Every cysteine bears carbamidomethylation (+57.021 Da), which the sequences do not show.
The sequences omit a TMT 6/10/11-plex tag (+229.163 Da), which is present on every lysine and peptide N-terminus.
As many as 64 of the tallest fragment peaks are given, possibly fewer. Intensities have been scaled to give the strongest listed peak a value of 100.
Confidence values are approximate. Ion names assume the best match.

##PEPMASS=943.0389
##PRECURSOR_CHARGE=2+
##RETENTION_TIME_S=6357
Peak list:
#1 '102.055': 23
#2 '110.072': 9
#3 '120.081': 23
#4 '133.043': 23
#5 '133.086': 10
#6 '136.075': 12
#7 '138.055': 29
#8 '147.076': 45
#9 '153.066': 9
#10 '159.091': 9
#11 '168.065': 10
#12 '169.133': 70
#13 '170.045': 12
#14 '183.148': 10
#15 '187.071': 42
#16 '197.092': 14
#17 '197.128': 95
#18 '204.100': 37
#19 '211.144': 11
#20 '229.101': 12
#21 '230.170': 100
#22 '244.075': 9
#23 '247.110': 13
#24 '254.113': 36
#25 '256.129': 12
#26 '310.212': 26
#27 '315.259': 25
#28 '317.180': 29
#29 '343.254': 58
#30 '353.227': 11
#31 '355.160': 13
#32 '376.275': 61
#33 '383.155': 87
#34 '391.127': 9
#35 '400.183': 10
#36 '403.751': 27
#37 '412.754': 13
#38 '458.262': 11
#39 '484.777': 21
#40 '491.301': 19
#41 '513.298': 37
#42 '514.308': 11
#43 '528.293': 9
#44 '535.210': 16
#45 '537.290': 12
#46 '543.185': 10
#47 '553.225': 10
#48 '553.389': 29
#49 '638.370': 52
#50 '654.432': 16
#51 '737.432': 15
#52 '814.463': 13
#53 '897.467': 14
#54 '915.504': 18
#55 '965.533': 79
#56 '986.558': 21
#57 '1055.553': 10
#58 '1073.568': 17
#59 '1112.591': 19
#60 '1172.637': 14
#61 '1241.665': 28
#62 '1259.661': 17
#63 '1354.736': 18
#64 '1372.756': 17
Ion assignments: 147.076 = y1, 204.100 = y2, 317.180 = y3, 513.298 = y5, 343.254 = b1, 553.389 = b3, 654.432 = b4, 814.463 = b5, 915.504 = b6, 986.558 = b7, 1073.568 = b8, 1172.637 = b9, 1259.661 = b10, 1372.756 = b11, 187.071 = y2-17, 1055.553 = b8-18, 1241.665 = b10-18, 1354.736 = b11-18, 315.259 = a1, 310.212 = internal LPV, 133.043 = imm C(cam), 230.170 = intact tag
Suggested sequence: IPITCTASVSLPVIGQ (prob. 0.99)
Elemental formula: C81[13C]4H146N19[15N]O25S | Precursor error: +2.1 ppm | Intensity explained: 40% | Backbone bonds with an ion: 13 of 15 | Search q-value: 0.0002 | Precursor neutral mass: 1884.063 Da | Peptide ends: one end was not made by the enzyme

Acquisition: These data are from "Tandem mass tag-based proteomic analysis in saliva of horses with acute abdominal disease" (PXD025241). The sample is from Equus caballus. The sample: material: saliva; mixed conditions: acute abdominal disease and healthy horses with pooled internal standard. Protein cleavage by trypsin. Acquisition instrument: Q Exactive Plus.